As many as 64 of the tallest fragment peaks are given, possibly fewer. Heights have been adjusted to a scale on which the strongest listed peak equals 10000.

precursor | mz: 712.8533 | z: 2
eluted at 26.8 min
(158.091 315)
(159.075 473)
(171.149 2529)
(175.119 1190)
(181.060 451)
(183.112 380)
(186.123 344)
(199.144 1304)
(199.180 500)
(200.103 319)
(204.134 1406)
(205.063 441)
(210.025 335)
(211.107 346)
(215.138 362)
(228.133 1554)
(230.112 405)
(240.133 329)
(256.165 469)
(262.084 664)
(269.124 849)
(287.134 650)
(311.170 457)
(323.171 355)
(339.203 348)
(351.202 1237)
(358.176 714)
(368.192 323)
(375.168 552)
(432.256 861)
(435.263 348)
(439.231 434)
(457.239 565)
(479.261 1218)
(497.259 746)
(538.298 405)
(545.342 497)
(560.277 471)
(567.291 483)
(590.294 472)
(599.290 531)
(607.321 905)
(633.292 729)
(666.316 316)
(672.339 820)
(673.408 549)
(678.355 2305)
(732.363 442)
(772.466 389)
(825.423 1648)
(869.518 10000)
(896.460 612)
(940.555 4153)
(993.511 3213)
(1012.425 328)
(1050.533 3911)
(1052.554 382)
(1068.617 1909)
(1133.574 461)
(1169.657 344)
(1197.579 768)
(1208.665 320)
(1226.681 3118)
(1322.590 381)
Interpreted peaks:
y(2): 204.134
y(3): 351.202
y(5): 479.261
y(6): 607.321
y(7): 678.355
y(8): 825.423
y(9): 896.460
y(10): 993.511
y(10)++: 497.259
y(11): 1050.533
y(12): 1197.579
y(12)++: 599.290
b(2): 228.133
b(3): 375.168
y(2)-H2O: 186.123
y(6)-NH3: 590.294
y(12)-CH4SO: 1133.574
y(12)-CH4SO++: 567.291
b(2)-NH3: 211.107
b(3)-CH4SO: 311.170
b(4)-CH4SO: 368.192
Best hit: LNM(+15.99)GPAFAQGAFGK
Confidence in the match: very high, 99%
Elemental formula: C64H97N17O18S
Calculated monoisotopic mass: 1423.6918 Da
Precursor error: +0.2 ppm
Matched intensity: 36%
Bonds covered: 10 of 13
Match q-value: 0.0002
Residues the ladder does not order: L1-N2, G10-A11, G13-K14
Probable co-eluting peptide: VVGTQAPVQLGSLR [z=2] - y(1) 175.119, b(2) 199.144, b(3) 256.165, y(4) 432.256, y(5) 545.342, y(7) 772.466, y(8) 869.518, y(9) 940.555, y(10) 1068.617, y(11) 1169.657, y(12) 1226.681

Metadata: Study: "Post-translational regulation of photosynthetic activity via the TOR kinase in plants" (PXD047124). Source organism: Nicotiana benthamiana. The proteins had been digested by trypsin. Note that the data were acquired on Q Exactive with HCD fragmentation.